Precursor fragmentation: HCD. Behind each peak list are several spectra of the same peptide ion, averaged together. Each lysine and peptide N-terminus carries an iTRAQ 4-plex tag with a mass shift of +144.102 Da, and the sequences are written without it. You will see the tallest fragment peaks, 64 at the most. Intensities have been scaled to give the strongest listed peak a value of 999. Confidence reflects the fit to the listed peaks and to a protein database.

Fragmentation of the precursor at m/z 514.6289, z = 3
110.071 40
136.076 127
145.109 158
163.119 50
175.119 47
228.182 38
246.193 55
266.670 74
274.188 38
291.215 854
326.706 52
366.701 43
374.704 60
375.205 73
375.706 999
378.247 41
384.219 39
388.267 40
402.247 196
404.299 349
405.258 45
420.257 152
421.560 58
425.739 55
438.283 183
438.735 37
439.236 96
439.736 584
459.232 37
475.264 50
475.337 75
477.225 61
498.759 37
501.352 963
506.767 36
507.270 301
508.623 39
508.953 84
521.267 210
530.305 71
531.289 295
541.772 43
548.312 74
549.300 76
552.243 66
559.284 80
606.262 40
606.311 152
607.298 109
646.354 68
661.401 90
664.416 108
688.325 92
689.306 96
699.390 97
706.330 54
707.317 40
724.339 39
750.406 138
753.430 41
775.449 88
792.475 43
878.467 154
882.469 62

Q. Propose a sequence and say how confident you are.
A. MKSDQYPIK, 0.99

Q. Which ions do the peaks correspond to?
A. 136.076 [immonium Y] | 145.109 [cleaved tag] | 274.188 [y1-NH3+] | 291.215 [y1+] | 366.701 [b4-H2O++] | 375.706 [b4++] | 404.299 [y2+] | 439.736 [b5++] | 475.264 [KSD internal] | 501.352 [y3+] | 508.623 [prec-H2O+++] | 508.953 [prec-NH3+++] | 521.267 [b6++] | 664.416 [y4+] | 750.406 [b4+] | 775.449 [y5-NH3+] | 792.475 [y5+] | 878.467 [b5+]

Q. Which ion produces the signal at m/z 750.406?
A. Peak at m/z 750.406, assigned b4+: the first 4 residues (MKSD), charge 1+.